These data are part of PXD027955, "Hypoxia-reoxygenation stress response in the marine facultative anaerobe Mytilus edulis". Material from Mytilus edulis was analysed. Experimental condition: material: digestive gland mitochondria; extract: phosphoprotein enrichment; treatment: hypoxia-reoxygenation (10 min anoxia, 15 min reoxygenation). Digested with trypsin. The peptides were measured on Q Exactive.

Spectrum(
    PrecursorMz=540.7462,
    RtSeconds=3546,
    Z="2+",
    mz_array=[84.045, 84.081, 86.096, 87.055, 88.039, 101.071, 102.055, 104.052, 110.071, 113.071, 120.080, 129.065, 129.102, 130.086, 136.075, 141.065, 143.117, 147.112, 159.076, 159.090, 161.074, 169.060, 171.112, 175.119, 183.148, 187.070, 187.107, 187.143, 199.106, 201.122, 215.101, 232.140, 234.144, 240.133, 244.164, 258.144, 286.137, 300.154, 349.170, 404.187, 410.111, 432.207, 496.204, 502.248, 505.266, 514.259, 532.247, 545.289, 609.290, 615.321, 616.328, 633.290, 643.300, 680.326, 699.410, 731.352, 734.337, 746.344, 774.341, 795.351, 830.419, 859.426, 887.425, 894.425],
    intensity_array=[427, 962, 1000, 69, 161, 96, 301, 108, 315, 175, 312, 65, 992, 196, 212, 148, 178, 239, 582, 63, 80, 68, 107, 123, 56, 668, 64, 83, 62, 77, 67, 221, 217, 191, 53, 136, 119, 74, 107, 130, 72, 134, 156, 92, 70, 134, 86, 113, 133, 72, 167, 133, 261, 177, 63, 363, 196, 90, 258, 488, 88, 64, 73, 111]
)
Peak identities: 147.11 (y1+), 234.14 (y2+), 349.17 (y3+), 496.20 (y4+), 609.29 (y5+), 680.33 (y6+), 795.35 (y7+), 894.43 (y8+), 187.07 (b2+), 286.14 (b3+), 129.10 (y1-H2O+), 130.09 (y1-NH3+), 432.21 (y4-CH4SO+), 545.29 (y5-CH4SO+), 616.33 (y6-CH4SO+), 731.35 (y7-CH4SO+), 830.42 (y8-CH4SO+), 169.06 (b2-H2O+), 88.04 (a1+), 159.08 (a2+), 258.14 (a3+), 300.15 (internal-DAL), 84.08 (imm K-NH3), 86.10 (imm L/I), 104.05 (imm M)
Peptide: DAVDALM[Oxidation]DSK 0.99
Formula: C43H73N11O19S
Calculated monoisotopic mass: 1079.4805 Da
Precursor mass error: -2.4 ppm
Explained intensity: 59%
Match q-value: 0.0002
Organism: Mytilus edulis
Precursor neutral mass: 1079.478 Da